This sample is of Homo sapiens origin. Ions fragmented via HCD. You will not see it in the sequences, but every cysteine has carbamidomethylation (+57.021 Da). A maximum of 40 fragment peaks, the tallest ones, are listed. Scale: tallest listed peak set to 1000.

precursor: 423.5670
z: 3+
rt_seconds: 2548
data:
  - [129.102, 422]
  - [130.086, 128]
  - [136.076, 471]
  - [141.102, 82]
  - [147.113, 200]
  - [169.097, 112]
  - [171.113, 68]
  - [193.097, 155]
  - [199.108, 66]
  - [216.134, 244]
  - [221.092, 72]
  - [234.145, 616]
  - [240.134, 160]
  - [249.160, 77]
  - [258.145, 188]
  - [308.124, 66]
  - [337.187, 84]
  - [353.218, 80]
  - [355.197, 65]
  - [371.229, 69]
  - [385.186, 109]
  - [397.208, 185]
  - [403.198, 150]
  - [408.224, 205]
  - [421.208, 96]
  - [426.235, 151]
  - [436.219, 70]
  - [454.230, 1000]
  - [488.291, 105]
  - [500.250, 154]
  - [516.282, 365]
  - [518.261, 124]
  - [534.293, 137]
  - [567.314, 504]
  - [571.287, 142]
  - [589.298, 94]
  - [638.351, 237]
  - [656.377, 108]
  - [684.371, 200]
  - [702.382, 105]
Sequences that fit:
#1 EKYLPALGYSK 99%
PTMs: none
Molecular formula: C60H93N13O17
Calculated monoisotopic mass: 1267.6812 Da
Explained intensity: 81%
Backbone bonds with an ion: 9 of 10
Protein match: Tyrosine--tRNA ligase, cytoplasmic (YARS1, P54577)
Location: 196-206
Taxon: Homo sapiens
Peaks accounted for:
| m/z | ion |
|---|---|
| 129.102 | y1-H2O+ |
| 130.086 | y1-NH3+ |
| 136.076 | Y immonium |
| 141.102 | internal PA-CO |
| 147.113 | y1+ |
| 169.097 | internal PA |
| 171.113 | internal LG |
| 193.097 | internal GY-CO |
| 199.108 | y3++ |
| 216.134 | y2-H2O+ |
| 221.092 | internal GY |
| 234.145 | y2+ |
| 240.134 | b2-H2O+ |
| 258.145 | b2+ |
| 308.124 | internal GYS |
| 397.208 | y3+ |
| 403.198 | b3-H2O+ |
| 421.208 | b3+ |
| 436.219 | y4-H2O+ |
| 454.230 | y4+ |
| 516.282 | b4-H2O+ |
| 534.293 | b4+ |
| 567.314 | y5+ |
| 589.298 | internal PALGYS |
| 638.351 | y6+ |
| 684.371 | b6-H2O+ |
| 702.382 | b6+ |